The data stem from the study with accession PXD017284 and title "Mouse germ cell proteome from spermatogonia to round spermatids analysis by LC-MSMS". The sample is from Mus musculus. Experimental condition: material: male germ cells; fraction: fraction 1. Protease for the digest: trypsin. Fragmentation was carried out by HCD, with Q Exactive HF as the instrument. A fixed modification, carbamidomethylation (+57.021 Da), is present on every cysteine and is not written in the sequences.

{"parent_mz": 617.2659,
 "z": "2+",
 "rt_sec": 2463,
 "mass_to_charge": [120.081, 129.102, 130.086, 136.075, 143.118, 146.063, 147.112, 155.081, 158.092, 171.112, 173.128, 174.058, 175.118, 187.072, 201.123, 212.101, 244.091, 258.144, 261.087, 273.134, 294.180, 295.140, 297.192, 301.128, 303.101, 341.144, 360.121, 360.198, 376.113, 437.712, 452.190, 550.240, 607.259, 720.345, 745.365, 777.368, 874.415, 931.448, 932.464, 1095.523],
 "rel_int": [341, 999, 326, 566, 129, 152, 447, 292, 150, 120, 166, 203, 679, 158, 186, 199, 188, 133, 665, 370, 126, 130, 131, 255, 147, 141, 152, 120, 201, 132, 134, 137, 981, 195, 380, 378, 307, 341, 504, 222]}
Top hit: (ac)-MEGPGLGSQCR (99%)
Modifications: acetylation on the N-terminus; Elemental formula: C48H80N16O18S2; Cleavages seen: 8 of 10; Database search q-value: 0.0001; Protein: Palmitoyltransferase ZDHHC13 (Zdhhc13, Q9CWU2); Protein positions: 1-11; Species: Mus musculus; Measured neutral mass: 1232.517 Da
Annotated peaks: 175.118 -> y1, 550.240 -> y4, 607.259 -> y5, 720.345 -> y6, 777.368 -> y7, 874.415 -> y8, 437.712 -> y8++, 931.448 -> y9, 174.058 -> b1, 303.101 -> b2, 360.121 -> b3, 158.092 -> y1-NH3, 146.063 -> a1, 212.101 -> GPG internal, 258.144 -> LGS internal, 341.144 -> EGPG internal